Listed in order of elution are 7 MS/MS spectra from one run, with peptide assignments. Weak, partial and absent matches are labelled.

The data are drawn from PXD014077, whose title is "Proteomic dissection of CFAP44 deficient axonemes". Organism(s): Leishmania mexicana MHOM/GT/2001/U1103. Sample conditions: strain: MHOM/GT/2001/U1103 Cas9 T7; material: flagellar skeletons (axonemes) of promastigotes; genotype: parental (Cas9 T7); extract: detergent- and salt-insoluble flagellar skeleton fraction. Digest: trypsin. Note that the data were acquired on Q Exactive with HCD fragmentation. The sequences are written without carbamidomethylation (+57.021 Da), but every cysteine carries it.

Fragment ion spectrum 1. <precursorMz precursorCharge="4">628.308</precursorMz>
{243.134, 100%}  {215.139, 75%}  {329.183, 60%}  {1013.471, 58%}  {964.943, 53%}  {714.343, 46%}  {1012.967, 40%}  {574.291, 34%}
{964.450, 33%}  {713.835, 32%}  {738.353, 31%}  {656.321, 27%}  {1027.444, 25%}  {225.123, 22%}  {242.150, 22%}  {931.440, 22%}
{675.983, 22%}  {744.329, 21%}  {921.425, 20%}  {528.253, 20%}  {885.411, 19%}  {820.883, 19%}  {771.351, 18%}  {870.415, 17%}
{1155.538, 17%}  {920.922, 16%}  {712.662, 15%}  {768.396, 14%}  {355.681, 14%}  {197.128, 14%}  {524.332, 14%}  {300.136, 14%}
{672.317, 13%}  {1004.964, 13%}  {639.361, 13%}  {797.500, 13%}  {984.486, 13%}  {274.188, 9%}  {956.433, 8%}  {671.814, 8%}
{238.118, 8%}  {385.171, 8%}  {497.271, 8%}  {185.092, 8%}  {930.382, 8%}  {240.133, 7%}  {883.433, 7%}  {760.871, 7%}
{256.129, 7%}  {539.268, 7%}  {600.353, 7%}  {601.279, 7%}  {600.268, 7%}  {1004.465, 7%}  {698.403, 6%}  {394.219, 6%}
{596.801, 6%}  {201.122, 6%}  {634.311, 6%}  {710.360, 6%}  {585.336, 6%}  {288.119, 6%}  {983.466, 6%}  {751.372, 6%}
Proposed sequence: ASASSRHPHPN[Deamidated]GAAIATDEDIHVR
ID confidence: 90%
Peak annotations:
{243.134, 100%} [none]  {215.139, 75%} [none]  {329.183, 60%} [none]  {1013.471, 58%} [none]  {964.943, 53%} [none]  {714.343, 46%} [none]  {1012.967, 40%} [none]  {574.291, 34%} [none]
{964.450, 33%} [none]  {713.835, 32%} [none]  {738.353, 31%} [none]  {656.321, 27%} [none]  {1027.444, 25%} [none]  {225.123, 22%} [none]  {242.150, 22%} [none]  {931.440, 22%} [b9]
{675.983, 22%} [none]  {744.329, 21%} [none]  {921.425, 20%} [none]  {528.253, 20%} [y9^2]  {885.411, 19%} [none]  {820.883, 19%} [none]  {771.351, 18%} [none]  {870.415, 17%} [none]
{1155.538, 17%} [none]  {920.922, 16%} [none]  {712.662, 15%} [none]  {768.396, 14%} [y6]  {355.681, 14%} [none]  {197.128, 14%} [none]  {524.332, 14%} [y4]  {300.136, 14%} [none]
{672.317, 13%} [none]  {1004.964, 13%} [none]  {639.361, 13%} [y5]  {797.500, 13%} [none]  {984.486, 13%} [y8]  {274.188, 9%} [y2]  {956.433, 8%} [none]  {671.814, 8%} [b14^2]
{238.118, 8%} [none]  {385.171, 8%} [none]  {497.271, 8%} [none]  {185.092, 8%} [none]  {930.382, 8%} [none]  {240.133, 7%} [none]  {883.433, 7%} [y7]  {760.871, 7%} [none]
{256.129, 7%} [none]  {539.268, 7%} [none]  {600.353, 7%} [none]  {601.279, 7%} [none]  {600.268, 7%} [none]  {1004.465, 7%} [none]  {698.403, 6%} [none]  {394.219, 6%} [y3-17]
{596.801, 6%} [none]  {201.122, 6%} [none]  {634.311, 6%} [none]  {710.360, 6%} [none]  {585.336, 6%} [none]  {288.119, 6%} [none]  {983.466, 6%} [none]  {751.372, 6%} [y6-17]

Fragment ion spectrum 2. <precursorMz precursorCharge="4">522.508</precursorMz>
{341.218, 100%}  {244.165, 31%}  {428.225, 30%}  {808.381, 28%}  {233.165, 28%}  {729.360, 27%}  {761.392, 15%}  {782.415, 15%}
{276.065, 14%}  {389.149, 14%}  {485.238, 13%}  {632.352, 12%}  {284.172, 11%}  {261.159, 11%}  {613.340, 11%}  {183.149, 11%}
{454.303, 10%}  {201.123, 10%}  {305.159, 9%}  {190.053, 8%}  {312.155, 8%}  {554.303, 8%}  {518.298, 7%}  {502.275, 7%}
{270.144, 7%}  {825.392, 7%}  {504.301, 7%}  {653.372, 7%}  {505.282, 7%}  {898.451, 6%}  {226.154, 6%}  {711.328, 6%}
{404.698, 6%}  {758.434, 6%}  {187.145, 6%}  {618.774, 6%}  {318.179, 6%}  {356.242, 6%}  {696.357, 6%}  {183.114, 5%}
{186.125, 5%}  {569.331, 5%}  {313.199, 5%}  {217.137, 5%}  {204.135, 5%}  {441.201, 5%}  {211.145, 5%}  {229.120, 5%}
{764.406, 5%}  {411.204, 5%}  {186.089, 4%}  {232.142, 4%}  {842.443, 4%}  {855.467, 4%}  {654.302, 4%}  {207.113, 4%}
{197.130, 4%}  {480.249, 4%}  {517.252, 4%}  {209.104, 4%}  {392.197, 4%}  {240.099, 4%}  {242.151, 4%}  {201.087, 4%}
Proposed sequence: RGVDGKPLDDAHEFQM[Oxidation]VR at M+1
ID confidence: 70%
Competing matches: anything else (30%)
Peak annotations:
{341.218, 100%} [none]  {244.165, 31%} [none]  {428.225, 30%} [b4]  {808.381, 28%} [y6-17]  {233.165, 28%} [none]  {729.360, 27%} [none]  {761.392, 15%} [y6-64]  {782.415, 15%} [none]
{276.065, 14%} [none]  {389.149, 14%} [none]  {485.238, 13%} [b5]  {632.352, 12%} [y5-64]  {284.172, 11%} [none]  {261.159, 11%} [none]  {613.340, 11%} [b6]  {183.149, 11%} [none]
{454.303, 10%} [none]  {201.123, 10%} [none]  {305.159, 9%} [none]  {190.053, 8%} [none]  {312.155, 8%} [none]  {554.303, 8%} [none]  {518.298, 7%} [none]  {502.275, 7%} [none]
{270.144, 7%} [none]  {825.392, 7%} [y6]  {504.301, 7%} [none]  {653.372, 7%} [none]  {505.282, 7%} [none]  {898.451, 6%} [y7-64]  {226.154, 6%} [none]  {711.328, 6%} [none]
{404.698, 6%} [none]  {758.434, 6%} [none]  {187.145, 6%} [none]  {618.774, 6%} [none]  {318.179, 6%} [none]  {356.242, 6%} [none]  {696.357, 6%} [y5]  {183.114, 5%} [none]
{186.125, 5%} [none]  {569.331, 5%} [none]  {313.199, 5%} [b3]  {217.137, 5%} [none]  {204.135, 5%} [none]  {441.201, 5%} [none]  {211.145, 5%} [none]  {229.120, 5%} [none]
{764.406, 5%} [none]  {411.204, 5%} [b4-17]  {186.089, 4%} [none]  {232.142, 4%} [none]  {842.443, 4%} [none]  {855.467, 4%} [none]  {654.302, 4%} [none]  {207.113, 4%} [none]
{197.130, 4%} [none]  {480.249, 4%} [none]  {517.252, 4%} [y8^2]  {209.104, 4%} [none]  {392.197, 4%} [none]  {240.099, 4%} [none]  {242.151, 4%} [none]  {201.087, 4%} [none]

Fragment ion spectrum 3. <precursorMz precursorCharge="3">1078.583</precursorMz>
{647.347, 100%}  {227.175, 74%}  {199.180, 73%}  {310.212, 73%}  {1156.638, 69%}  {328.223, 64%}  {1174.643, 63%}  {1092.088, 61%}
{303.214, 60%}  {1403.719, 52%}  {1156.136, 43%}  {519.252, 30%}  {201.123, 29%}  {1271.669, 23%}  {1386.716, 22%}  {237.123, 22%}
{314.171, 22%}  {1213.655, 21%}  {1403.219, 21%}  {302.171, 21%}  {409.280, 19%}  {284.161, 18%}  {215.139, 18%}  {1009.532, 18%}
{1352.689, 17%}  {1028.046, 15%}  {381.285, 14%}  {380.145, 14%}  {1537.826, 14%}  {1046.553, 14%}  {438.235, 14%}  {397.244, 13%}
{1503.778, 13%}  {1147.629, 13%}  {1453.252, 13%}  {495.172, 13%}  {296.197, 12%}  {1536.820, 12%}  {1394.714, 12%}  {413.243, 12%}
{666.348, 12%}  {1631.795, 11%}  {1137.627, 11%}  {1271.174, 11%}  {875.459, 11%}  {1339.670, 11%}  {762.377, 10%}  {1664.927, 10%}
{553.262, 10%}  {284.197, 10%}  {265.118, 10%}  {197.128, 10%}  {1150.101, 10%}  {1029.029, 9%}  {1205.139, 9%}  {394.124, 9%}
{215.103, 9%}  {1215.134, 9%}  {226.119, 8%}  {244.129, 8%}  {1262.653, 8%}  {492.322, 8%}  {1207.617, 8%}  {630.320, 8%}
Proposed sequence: LLTVTYDDKPTETVRLPDSLVLDTQDRK at M+2
ID confidence: 99%
Peak annotations:
{647.347, 100%} [y5]  {227.175, 74%} [b2]  {199.180, 73%} [a2]  {310.212, 73%} [b3-18]  {1156.638, 69%} [y10-18]  {328.223, 64%} [b3]  {1174.643, 63%} [y10]  {1092.088, 61%} [y19^2]
{303.214, 60%} [y2]  {1403.719, 52%} [y24^2 M+1]  {1156.136, 43%} [y20^2]  {519.252, 30%} [none]  {201.123, 29%} [int TV]  {1271.669, 23%} [y11-18]  {1386.716, 22%} [y12]  {237.123, 22%} [int TY-28]
{314.171, 22%} [none]  {1213.655, 21%} [y21^2]  {1403.219, 21%} [y24^2]  {302.171, 21%} [int TVT]  {409.280, 19%} [b4-18]  {284.161, 18%} [int TVT-18]  {215.139, 18%} [int LT]  {1009.532, 18%} [none]
{1352.689, 17%} [y23^2]  {1028.046, 15%} [none]  {381.285, 14%} [none]  {380.145, 14%} [int TYD]  {1537.826, 14%} [none]  {1046.553, 14%} [none]  {438.235, 14%} [y7^2]  {397.244, 13%} [none]
{1503.778, 13%} [none]  {1147.629, 13%} [y20-17^2]  {1453.252, 13%} [none]  {495.172, 13%} [int TYDD]  {296.197, 12%} [none]  {1536.820, 12%} [none]  {1394.714, 12%} [y24-17^2]  {413.243, 12%} [none]
{666.348, 12%} [none]  {1631.795, 11%} [none]  {1137.627, 11%} [none]  {1271.174, 11%} [y22^2]  {875.459, 11%} [y7]  {1339.670, 11%} [none]  {762.377, 10%} [y6]  {1664.927, 10%} [none]
{553.262, 10%} [none]  {284.197, 10%} [none]  {265.118, 10%} [int TY]  {197.128, 10%} [int LT-18]  {1150.101, 10%} [none]  {1029.029, 9%} [none]  {1205.139, 9%} [y21-17^2]  {394.124, 9%} [int YDD]
{215.103, 9%} [none]  {1215.134, 9%} [none]  {226.119, 8%} [none]  {244.129, 8%} [int DK]  {1262.653, 8%} [y22-17^2]  {492.322, 8%} [none]  {1207.617, 8%} [none]  {630.320, 8%} [y5-17]

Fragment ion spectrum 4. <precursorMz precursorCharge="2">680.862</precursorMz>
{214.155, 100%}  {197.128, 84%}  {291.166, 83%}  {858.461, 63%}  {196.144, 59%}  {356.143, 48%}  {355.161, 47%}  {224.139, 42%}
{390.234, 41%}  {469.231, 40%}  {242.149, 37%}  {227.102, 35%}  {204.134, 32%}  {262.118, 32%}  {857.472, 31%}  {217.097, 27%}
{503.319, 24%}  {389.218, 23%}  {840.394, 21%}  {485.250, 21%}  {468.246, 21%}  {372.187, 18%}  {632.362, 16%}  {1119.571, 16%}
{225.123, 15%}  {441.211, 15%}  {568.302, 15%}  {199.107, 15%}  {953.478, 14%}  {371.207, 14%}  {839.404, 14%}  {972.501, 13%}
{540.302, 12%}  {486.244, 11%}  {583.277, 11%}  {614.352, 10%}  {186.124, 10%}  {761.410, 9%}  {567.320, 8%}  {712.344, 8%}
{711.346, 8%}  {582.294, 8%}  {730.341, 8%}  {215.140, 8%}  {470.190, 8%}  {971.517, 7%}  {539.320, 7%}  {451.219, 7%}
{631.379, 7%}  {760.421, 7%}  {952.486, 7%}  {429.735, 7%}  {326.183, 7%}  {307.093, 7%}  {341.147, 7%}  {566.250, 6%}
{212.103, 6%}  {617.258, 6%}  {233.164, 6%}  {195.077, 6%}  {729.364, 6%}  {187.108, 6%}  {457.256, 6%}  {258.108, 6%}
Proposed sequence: QLFNPEQ[Deamidated]LVSGK
ID confidence: 90%
Competing matches: QLFNPEQLVSGK at M+1 (5%)
The extra dalton could be deamidation or an isotope peak.
Peak annotations under the best match:
{214.155, 100%} [a2]  {197.128, 84%} [none]  {291.166, 83%} [y3]  {858.461, 63%} [y8]  {196.144, 59%} [none]  {356.143, 48%} [int PEQ[Deamidated]]  {355.161, 47%} [none]  {224.139, 42%} [b2-18]
{390.234, 41%} [y4]  {469.231, 40%} [int PEQ[Deamidated]L]  {242.149, 37%} [b2]  {227.102, 35%} [int PE]  {204.134, 32%} [y2]  {262.118, 32%} [int FN]  {857.472, 31%} [none]  {217.097, 27%} [none]
{503.319, 24%} [y5]  {389.218, 23%} [b3]  {840.394, 21%} [b7-18]  {485.250, 21%} [b4-18]  {468.246, 21%} [none]  {372.187, 18%} [b3-17]  {632.362, 16%} [y6]  {1119.571, 16%} [y10]
{225.123, 15%} [b2-17]  {441.211, 15%} [none]  {568.302, 15%} [int PEQ[Deamidated]LV]  {199.107, 15%} [int PE-28]  {953.478, 14%} [b8-18]  {371.207, 14%} [b3-18]  {839.404, 14%} [none]  {972.501, 13%} [y9]
{540.302, 12%} [none]  {486.244, 11%} [none]  {583.277, 11%} [none]  {614.352, 10%} [y6-18]  {186.124, 10%} [y2-18]  {761.410, 9%} [y7]  {567.320, 8%} [none]  {712.344, 8%} [none]
{711.346, 8%} [b6-18]  {582.294, 8%} [none]  {730.341, 8%} [none]  {215.140, 8%} [none]  {470.190, 8%} [int NPEQ[Deamidated]]  {971.517, 7%} [none]  {539.320, 7%} [none]  {451.219, 7%} [none]
{631.379, 7%} [none]  {760.421, 7%} [none]  {952.486, 7%} [none]  {429.735, 7%} [y8^2]  {326.183, 7%} [none]  {307.093, 7%} [none]  {341.147, 7%} [int NPE]  {566.250, 6%} [none]
{212.103, 6%} [int NP]  {617.258, 6%} [none]  {233.164, 6%} [none]  {195.077, 6%} [none]  {729.364, 6%} [b6]  {187.108, 6%} [y2-17]  {457.256, 6%} [none]  {258.108, 6%} [none]

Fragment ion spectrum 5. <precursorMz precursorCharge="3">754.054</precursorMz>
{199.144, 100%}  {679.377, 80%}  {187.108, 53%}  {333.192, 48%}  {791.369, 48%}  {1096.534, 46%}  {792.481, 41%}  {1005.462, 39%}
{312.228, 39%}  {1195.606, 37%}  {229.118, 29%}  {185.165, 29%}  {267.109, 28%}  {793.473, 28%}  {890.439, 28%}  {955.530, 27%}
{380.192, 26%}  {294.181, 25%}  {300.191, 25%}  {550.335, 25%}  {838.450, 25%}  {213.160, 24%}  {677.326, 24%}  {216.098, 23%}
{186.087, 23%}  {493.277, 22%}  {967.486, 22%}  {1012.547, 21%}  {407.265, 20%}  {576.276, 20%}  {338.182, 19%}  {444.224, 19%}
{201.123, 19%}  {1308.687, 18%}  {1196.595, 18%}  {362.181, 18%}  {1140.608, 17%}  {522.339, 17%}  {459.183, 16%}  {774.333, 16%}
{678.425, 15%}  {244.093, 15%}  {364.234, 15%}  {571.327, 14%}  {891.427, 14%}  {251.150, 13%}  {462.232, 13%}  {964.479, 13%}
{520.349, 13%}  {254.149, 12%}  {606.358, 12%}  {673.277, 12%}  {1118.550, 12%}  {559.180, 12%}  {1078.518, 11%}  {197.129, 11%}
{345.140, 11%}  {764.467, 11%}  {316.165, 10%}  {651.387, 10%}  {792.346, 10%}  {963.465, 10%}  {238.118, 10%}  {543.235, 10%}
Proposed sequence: SVLLHELYGQLDVNTNEWK at M+2
ID confidence: 99%
Peak annotations:
{199.144, 100%} [none]  {679.377, 80%} [b6]  {187.108, 53%} [b2]  {333.192, 48%} [y2]  {791.369, 48%} [y6]  {1096.534, 46%} [none]  {792.481, 41%} [none]  {1005.462, 39%} [y8]
{312.228, 39%} [none]  {1195.606, 37%} [none]  {229.118, 29%} [none]  {185.165, 29%} [none]  {267.109, 28%} [none]  {793.473, 28%} [none]  {890.439, 28%} [y7]  {955.530, 27%} [b8]
{380.192, 26%} [int LHE]  {294.181, 25%} [none]  {300.191, 25%} [b3]  {550.335, 25%} [b5]  {838.450, 25%} [none]  {213.160, 24%} [none]  {677.326, 24%} [y5]  {216.098, 23%} [none]
{186.087, 23%} [none]  {493.277, 22%} [int LLHE]  {967.486, 22%} [none]  {1012.547, 21%} [b9]  {407.265, 20%} [none]  {576.276, 20%} [y4]  {338.182, 19%} [none]  {444.224, 19%} [y3-18]
{201.123, 19%} [none]  {1308.687, 18%} [none]  {1196.595, 18%} [none]  {362.181, 18%} [int LHE-18]  {1140.608, 17%} [b10]  {522.339, 17%} [a5]  {459.183, 16%} [int NTNE]  {774.333, 16%} [y6-17]
{678.425, 15%} [none]  {244.093, 15%} [none]  {364.234, 15%} [int LLH]  {571.327, 14%} [none]  {891.427, 14%} [none]  {251.150, 13%} [none]  {462.232, 13%} [y3]  {964.479, 13%} [none]
{520.349, 13%} [none]  {254.149, 12%} [none]  {606.358, 12%} [none]  {673.277, 12%} [none]  {1118.550, 12%} [y9]  {559.180, 12%} [none]  {1078.518, 11%} [none]  {197.129, 11%} [none]
{345.140, 11%} [int TNE]  {764.467, 11%} [none]  {316.165, 10%} [y2-17]  {651.387, 10%} [a6]  {792.346, 10%} [none]  {963.465, 10%} [none]  {238.118, 10%} [none]  {543.235, 10%} [none]

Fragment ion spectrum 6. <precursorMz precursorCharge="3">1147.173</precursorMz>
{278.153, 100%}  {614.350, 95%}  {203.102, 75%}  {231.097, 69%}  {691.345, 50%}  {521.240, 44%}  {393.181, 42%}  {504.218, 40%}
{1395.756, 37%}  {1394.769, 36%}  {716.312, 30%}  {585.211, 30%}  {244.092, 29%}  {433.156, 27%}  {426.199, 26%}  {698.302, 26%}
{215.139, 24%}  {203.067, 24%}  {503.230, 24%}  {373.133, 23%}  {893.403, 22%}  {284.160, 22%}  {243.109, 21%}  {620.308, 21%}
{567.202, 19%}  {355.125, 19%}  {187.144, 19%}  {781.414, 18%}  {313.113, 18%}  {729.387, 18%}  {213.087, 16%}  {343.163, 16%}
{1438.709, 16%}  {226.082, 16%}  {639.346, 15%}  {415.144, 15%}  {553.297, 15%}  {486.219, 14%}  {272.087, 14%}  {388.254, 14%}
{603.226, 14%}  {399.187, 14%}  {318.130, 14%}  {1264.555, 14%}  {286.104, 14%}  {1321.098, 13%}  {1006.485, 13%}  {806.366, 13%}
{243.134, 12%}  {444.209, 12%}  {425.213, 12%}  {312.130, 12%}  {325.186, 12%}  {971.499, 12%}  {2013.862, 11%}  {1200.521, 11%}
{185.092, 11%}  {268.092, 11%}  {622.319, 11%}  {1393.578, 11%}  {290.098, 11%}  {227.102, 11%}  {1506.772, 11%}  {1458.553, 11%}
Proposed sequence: TESDSTLIENSIACM[Oxidation]ESDREFLSDAVQDMK at M+2
ID confidence: 70%
Competing matches: TESDSTLIEN[Deamidated]SIACM[Oxidation]ESDREFLSDAVQDMK at M+1 (15%)
The extra dalton could be deamidation or an isotope peak.
Peak annotations under the best match:
{278.153, 100%} [y2]  {614.350, 95%} [none]  {203.102, 75%} [a2]  {231.097, 69%} [b2]  {691.345, 50%} [y6]  {521.240, 44%} [y4]  {393.181, 42%} [y3]  {504.218, 40%} [none]
{1395.756, 37%} [none]  {1394.769, 36%} [none]  {716.312, 30%} [b7-18]  {585.211, 30%} [none]  {244.092, 29%} [int EN]  {433.156, 27%} [b4]  {426.199, 26%} [none]  {698.302, 26%} [none]
{215.139, 24%} [int TL]  {203.067, 24%} [int SD]  {503.230, 24%} [y4-18]  {373.133, 23%} [none]  {893.403, 22%} [y8]  {284.160, 22%} [none]  {243.109, 21%} [none]  {620.308, 21%} [y5]
{567.202, 19%} [none]  {355.125, 19%} [none]  {187.144, 19%} [int TL-28]  {781.414, 18%} [none]  {313.113, 18%} [none]  {729.387, 18%} [none]  {213.087, 16%} [b2-18]  {343.163, 16%} [int VQD]
{1438.709, 16%} [y12]  {226.082, 16%} [int EN-18]  {639.346, 15%} [none]  {415.144, 15%} [b4-18]  {553.297, 15%} [none]  {486.219, 14%} [none]  {272.087, 14%} [int SDS-18]  {388.254, 14%} [none]
{603.226, 14%} [b6-18]  {399.187, 14%} [none]  {318.130, 14%} [b3]  {1264.555, 14%} [b22-17^2]  {286.104, 14%} [none]  {1321.098, 13%} [none]  {1006.485, 13%} [y9]  {806.366, 13%} [y7]
{243.134, 12%} [int IE]  {444.209, 12%} [int IENS]  {425.213, 12%} [none]  {312.130, 12%} [none]  {325.186, 12%} [none]  {971.499, 12%} [none]  {2013.862, 11%} [none]  {1200.521, 11%} [none]
{185.092, 11%} [none]  {268.092, 11%} [none]  {622.319, 11%} [none]  {1393.578, 11%} [none]  {290.098, 11%} [int SDS]  {227.102, 11%} [none]  {1506.772, 11%} [none]  {1458.553, 11%} [none]

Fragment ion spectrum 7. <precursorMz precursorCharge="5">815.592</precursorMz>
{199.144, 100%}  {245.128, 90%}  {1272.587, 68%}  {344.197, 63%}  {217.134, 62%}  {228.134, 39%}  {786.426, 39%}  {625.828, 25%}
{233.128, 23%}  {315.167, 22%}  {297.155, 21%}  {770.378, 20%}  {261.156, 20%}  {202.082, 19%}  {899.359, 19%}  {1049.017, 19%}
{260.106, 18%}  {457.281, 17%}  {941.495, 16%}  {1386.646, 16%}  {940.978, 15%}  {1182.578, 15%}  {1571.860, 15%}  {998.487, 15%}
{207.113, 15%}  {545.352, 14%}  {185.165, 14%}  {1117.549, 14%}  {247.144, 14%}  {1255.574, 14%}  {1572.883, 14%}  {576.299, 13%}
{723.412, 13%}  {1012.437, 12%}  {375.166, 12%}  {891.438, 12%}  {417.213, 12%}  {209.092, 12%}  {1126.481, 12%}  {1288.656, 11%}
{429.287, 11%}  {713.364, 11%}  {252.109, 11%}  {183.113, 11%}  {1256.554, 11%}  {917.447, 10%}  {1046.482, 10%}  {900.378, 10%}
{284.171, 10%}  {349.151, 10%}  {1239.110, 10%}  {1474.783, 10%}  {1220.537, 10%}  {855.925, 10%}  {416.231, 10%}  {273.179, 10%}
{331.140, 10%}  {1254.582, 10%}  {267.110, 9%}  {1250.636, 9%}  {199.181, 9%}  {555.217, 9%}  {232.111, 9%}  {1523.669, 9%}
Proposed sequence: VVLNSFPFVILNSDEHSLNYMEHNPEEFGHSDINK at M+2
ID confidence: 75%
Competing matches: VVLN[Deamidated]SFPFVILNSDEHSLNYMEHNPEEFGHSDINK at M+1 (5%); anything else (20%)
The extra dalton could be deamidation or an isotope peak.
Peak annotations under the best match:
{199.144, 100%} [b2]  {245.128, 90%} [none]  {1272.587, 68%} [y11]  {344.197, 63%} [int PFV]  {217.134, 62%} [none]  {228.134, 39%} [none]  {786.426, 39%} [none]  {625.828, 25%} [none]
{233.128, 23%} [none]  {315.167, 22%} [int LNS]  {297.155, 21%} [int LNS-18]  {770.378, 20%} [y7]  {261.156, 20%} [y2]  {202.082, 19%} [none]  {899.359, 19%} [none]  {1049.017, 19%} [none]
{260.106, 18%} [none]  {457.281, 17%} [int PFVI]  {941.495, 16%} [none]  {1386.646, 16%} [none]  {940.978, 15%} [b17-18^2]  {1182.578, 15%} [none]  {1571.860, 15%} [none]  {998.487, 15%} [none]
{207.113, 15%} [none]  {545.352, 14%} [none]  {185.165, 14%} [none]  {1117.549, 14%} [none]  {247.144, 14%} [none]  {1255.574, 14%} [none]  {1572.883, 14%} [none]  {576.299, 13%} [y5]
{723.412, 13%} [none]  {1012.437, 12%} [none]  {375.166, 12%} [none]  {891.438, 12%} [none]  {417.213, 12%} [none]  {209.092, 12%} [none]  {1126.481, 12%} [none]  {1288.656, 11%} [none]
{429.287, 11%} [none]  {713.364, 11%} [y6]  {252.109, 11%} [none]  {183.113, 11%} [none]  {1256.554, 11%} [none]  {917.447, 10%} [y8]  {1046.482, 10%} [y9]  {900.378, 10%} [none]
{284.171, 10%} [none]  {349.151, 10%} [int NSF]  {1239.110, 10%} [none]  {1474.783, 10%} [none]  {1220.537, 10%} [none]  {855.925, 10%} [none]  {416.231, 10%} [none]  {273.179, 10%} [none]
{331.140, 10%} [int NSF-18]  {1254.582, 10%} [y11-18]  {267.110, 9%} [none]  {1250.636, 9%} [none]  {199.181, 9%} [none]  {555.217, 9%} [none]  {232.111, 9%} [none]  {1523.669, 9%} [none]